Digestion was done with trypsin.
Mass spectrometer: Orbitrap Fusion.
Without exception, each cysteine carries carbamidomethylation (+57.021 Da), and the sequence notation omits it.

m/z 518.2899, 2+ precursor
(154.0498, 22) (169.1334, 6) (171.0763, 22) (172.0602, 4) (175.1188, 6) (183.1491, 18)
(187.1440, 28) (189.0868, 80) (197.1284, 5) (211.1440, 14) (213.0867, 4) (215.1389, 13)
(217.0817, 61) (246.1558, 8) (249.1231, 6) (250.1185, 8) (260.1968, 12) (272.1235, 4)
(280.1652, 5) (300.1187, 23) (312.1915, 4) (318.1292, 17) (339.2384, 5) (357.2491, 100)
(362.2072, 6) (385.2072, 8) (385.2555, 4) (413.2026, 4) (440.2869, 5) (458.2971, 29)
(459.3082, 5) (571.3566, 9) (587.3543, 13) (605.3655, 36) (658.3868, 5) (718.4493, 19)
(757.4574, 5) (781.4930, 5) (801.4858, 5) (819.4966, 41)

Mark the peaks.
183.1491,internal-PL-CO
187.1440,internal-TL-CO
189.0868,a2
197.1284,internal-TL-H2O
211.1440,internal-PL
215.1389,internal-TL
217.0817,b2
249.1231,internal-FT
260.1968,y2
300.1187,b3-H2O
312.1915,internal-TPL
318.1292,b3
339.2384,y3-H2O
357.2491,y3
362.2072,internal-TLF
413.2026,b4-H2O
440.2869,y4-H2O
458.2971,y4
587.3543,y5-H2O
605.3655,y5
718.4493,y6
801.4858,y7-H2O
819.4966,y7

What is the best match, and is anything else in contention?
SETLFTPLK
ID confidence: 99%

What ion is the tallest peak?
Ion: y3. m/z: 357.2491. Corresponds to the last 3 residues (PLK), charge 1+.